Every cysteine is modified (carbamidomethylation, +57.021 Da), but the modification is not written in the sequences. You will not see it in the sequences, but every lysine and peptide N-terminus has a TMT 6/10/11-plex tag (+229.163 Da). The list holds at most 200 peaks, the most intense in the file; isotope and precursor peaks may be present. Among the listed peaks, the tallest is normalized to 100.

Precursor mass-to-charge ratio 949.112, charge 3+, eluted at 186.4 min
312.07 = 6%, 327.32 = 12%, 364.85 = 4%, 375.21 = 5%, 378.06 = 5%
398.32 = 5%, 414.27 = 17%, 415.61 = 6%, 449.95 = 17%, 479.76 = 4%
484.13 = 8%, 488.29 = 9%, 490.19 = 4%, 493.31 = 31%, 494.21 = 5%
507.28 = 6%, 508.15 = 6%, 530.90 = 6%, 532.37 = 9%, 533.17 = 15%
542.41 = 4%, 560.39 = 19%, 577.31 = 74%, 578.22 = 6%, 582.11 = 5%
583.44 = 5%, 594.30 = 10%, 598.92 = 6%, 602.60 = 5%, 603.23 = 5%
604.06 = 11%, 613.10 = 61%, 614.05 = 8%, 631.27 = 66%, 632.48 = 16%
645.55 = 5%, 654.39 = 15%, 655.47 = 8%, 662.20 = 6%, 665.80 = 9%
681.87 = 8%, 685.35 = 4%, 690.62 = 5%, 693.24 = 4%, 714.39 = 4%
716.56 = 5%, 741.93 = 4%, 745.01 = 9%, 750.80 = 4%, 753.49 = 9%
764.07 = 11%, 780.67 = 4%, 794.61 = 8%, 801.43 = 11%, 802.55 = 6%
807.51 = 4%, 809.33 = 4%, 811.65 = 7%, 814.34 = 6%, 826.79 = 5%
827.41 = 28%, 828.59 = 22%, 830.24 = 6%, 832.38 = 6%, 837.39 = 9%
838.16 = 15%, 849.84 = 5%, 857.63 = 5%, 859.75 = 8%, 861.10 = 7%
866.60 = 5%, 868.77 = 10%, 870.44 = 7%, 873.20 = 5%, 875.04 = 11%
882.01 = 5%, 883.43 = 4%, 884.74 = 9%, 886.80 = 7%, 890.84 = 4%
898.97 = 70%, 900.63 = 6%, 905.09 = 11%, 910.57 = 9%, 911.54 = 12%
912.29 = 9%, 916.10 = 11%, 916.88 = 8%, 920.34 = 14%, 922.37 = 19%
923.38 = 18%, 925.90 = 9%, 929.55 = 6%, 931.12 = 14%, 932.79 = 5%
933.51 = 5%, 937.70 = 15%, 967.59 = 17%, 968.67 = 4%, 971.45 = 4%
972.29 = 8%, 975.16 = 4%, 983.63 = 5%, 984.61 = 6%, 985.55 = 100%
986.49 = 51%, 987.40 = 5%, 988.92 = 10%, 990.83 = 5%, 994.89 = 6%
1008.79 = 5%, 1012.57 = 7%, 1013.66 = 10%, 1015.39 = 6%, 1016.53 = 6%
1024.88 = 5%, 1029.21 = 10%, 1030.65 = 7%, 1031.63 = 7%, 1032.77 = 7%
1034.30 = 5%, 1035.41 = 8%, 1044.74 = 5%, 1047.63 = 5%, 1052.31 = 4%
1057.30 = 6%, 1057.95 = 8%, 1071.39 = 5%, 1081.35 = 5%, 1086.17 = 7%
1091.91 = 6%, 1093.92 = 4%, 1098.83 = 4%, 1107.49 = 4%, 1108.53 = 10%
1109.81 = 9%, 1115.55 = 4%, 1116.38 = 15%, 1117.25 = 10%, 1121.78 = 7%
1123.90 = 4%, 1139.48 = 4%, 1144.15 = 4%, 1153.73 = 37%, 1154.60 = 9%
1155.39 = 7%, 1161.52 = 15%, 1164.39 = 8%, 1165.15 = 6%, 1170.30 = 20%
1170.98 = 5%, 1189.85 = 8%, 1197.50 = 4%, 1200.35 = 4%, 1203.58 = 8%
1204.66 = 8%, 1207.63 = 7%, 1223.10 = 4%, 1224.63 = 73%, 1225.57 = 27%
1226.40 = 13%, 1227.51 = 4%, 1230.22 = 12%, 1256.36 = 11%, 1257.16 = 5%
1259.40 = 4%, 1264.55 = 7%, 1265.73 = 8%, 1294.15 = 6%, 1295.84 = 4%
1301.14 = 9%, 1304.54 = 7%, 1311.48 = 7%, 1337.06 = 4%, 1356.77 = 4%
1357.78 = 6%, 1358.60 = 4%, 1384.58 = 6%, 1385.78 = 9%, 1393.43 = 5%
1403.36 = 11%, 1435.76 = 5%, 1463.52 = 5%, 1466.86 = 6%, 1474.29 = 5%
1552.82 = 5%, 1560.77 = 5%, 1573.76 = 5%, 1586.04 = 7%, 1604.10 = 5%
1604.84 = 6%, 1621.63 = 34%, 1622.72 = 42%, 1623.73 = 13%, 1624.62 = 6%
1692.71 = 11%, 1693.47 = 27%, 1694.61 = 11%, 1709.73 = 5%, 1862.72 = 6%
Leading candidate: ASTAAPVASPAAPS(ph)PGSSGGGGFFSSLSN (0.70); else ASTAAPVASPAAPSPGS(ph)SGGGGFFSSLSN (0.20); else ASTAAPVASPAAPSPGSS(ph)GGGGFFSSLSN (0.10)
The peaks do not settle the modification site.
Protein: Synapsin-1 (Syn1, O88935)
Precursor neutral mass: 2844.314 Da
Fragment assignments (first sequence): 507.28 y5; 654.39 y6; 801.43 y7; 1029.21 y11; 1116.38 y12; 1203.58 y13; 1621.63 y17; 1692.71 y18; 560.39 b4; 631.27 b5; 827.41 b7; 985.55 b9; 493.31 b9 2+; 1153.73 b11; 577.31 b11 2+; 1224.63 b12; 745.01 b14 2+; 937.70 b19 2+; 1170.30 b24 2+; 967.59 b9-H2O; 1204.66 b25-H2O 2+; 655.47 y6 M+1; 802.55 y7 M+1; 968.67 b9-H2O M+1; 986.49 b9 M+1; 1117.25 y12 M+1; 1154.60 b11 M+1; 1225.57 b12 M+1; 1622.72 y17 M+1

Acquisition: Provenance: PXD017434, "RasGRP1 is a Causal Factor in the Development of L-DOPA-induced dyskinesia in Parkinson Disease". organism=Mus musculus. Recorded for this sample: material: striatum; treatment: L-DOPA; extract: phosphopeptide enrichment (Fe-NTA). Peptides were generated by digestion with trypsin. These are CID spectra acquired on Orbitrap Fusion. Fragment m/z values are accurate only to about 0.5.